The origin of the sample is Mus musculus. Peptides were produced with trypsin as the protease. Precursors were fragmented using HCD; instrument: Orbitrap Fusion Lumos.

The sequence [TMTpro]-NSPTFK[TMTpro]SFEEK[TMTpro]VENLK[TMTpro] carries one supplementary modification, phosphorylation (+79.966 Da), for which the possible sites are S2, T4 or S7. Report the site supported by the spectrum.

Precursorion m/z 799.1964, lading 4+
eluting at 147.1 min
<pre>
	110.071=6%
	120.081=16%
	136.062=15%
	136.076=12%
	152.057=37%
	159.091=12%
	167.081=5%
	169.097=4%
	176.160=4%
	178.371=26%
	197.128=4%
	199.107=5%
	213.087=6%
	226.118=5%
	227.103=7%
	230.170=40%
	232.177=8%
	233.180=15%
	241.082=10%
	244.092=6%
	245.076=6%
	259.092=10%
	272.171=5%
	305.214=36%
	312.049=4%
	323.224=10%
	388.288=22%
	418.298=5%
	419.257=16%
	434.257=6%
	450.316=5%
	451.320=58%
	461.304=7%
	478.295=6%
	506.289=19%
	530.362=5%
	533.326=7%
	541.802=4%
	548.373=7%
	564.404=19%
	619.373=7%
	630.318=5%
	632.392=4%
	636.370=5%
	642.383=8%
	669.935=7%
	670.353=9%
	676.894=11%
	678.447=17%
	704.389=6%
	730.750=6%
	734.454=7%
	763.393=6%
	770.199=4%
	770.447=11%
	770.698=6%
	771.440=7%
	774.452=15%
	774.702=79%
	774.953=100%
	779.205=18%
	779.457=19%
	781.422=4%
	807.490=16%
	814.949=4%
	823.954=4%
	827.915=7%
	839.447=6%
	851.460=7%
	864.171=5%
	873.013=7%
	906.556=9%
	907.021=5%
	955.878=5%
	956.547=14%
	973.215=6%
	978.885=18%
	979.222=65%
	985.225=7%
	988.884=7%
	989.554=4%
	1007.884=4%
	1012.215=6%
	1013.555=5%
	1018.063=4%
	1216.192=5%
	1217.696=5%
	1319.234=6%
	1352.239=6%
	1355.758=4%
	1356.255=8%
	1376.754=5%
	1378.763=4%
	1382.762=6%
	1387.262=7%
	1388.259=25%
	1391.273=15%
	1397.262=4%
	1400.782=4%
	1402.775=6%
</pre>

The site is S7: [TMTpro]-NSPTFK[TMTpro]S[Phospho]FEEK[TMTpro]VENLK[TMTpro]. The ion evidence from b6^2 at 642.383, b4 at 704.389 and b5 at 851.460 matches a modified S7 and not a modification on T4. A fit to b2 at 506.289, b6^2 at 642.383 and b5 at 851.460 is obtained with S7 and not with S2.

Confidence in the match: 0.99
Assigned peaks:
120.081  F immonium
305.214  cleaved tag
419.257  b1
451.320  y1
478.295  a2
506.289  b2
564.404  y2
642.383  b6^2
669.935  y6^2
676.894  b7-H3PO4^2
678.447  y3
704.389  b4
734.454  y7^2
774.702  prec-H3PO4^4
774.953  prec-H3PO4^4 isotope
807.490  y4
814.949  b9-H3PO4^2
839.447  b13^3
851.460  b5
906.556  y5
907.021  y10-H3PO4^2
1388.259  y15^2